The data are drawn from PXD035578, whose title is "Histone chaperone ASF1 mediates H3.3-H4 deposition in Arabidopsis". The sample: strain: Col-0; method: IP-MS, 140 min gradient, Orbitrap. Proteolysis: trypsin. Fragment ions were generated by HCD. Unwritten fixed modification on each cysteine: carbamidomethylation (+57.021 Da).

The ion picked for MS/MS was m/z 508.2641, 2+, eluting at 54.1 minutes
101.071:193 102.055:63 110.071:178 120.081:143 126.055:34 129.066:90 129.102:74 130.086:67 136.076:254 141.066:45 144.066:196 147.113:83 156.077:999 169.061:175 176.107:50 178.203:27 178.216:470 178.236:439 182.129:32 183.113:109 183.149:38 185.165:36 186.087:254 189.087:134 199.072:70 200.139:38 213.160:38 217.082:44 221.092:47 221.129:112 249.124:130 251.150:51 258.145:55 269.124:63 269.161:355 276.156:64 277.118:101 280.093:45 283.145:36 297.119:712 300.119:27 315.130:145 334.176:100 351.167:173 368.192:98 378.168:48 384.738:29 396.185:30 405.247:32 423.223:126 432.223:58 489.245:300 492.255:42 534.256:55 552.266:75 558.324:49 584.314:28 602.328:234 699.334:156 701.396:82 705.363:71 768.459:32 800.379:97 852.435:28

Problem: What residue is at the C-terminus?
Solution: H, histidine.

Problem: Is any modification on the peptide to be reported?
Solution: Modifications to report: none.

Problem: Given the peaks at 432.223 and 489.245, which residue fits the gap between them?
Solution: The gap comes to 57.022. The residue that fits is glycine (G), residue mass 57.021.

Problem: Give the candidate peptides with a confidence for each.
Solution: EGQVIGYLH
ID confidence: almost certain, 99%
Competing matches: -

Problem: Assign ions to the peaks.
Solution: y1 = 156.077, b3-H2O = 297.119, y2 = 269.161, y4 = 489.245, Imm-Y = 136.076, int. GQ = 186.087, y5 = 602.328, Imm-Q = 101.071, Imm-H = 110.071, b2-H2O = 169.061, b3 = 315.130, int. IGY = 334.176, y6 = 701.396, a1 = 102.055, y3 = 432.223, y2-H2O = 251.150, int. GY = 221.092, int. VI = 213.160, int. VI-CO = 185.165, b4-H2O = 396.185

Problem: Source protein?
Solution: tRNA (guanine(37)-N1)-methyltransferase (AT9943_LOCUS13765, A0A7G2ERT9), residues 716 to 724; it is shared, with other genes numbering 2.

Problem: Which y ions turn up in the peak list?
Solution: y1, y2, y3, y4, y5 and y6.

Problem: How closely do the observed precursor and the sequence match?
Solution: The error is +0.2 ppm, given a calculated m/z of 508.2640.

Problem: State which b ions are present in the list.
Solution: b3.